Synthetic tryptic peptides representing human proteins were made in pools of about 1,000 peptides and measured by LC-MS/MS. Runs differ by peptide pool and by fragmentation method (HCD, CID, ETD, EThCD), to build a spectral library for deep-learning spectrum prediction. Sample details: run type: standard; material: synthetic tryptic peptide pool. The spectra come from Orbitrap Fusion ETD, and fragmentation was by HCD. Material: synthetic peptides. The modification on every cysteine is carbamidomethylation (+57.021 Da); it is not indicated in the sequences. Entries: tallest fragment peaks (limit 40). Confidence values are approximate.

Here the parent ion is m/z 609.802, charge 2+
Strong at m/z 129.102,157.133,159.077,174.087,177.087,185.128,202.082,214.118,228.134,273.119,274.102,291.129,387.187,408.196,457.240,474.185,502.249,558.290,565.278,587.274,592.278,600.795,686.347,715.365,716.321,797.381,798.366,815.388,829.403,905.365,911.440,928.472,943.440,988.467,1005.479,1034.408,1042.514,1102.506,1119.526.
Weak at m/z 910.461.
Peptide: VNKDTQELNSA
ID confidence: secure
Mods: none
Calculated monoisotopic mass: 1217.5888 Da
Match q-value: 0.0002
Order taken from the database: K3-D4
Matched peaks: 159.077 [y2-H2O]; 174.087 [internal NS-CO]; 177.087 [y2]; 202.082 [internal NS]; 214.118 [b2]; 228.134 [internal LN]; 273.119 [y3-H2O]; 274.102 [y3-NH3]; 291.129 [y3]; 387.187 [y4-NH3]; 408.196 [b7^2]; 457.240 [b4]; 474.185 [internal DTQE]; 558.290 [b5]; 565.278 [b10^2]; 600.795 [p-H2O^2]; 686.347 [b6]; 797.381 [b7-H2O]; 798.366 [b7-NH3]; 815.388 [b7]; 910.461 [b8-H2O]; 911.440 [b8-NH3]; 928.472 [b8]; 1005.479 [y9]; 1042.514 [b9]; 1102.506 [y10-NH3]; 1119.526 [y10]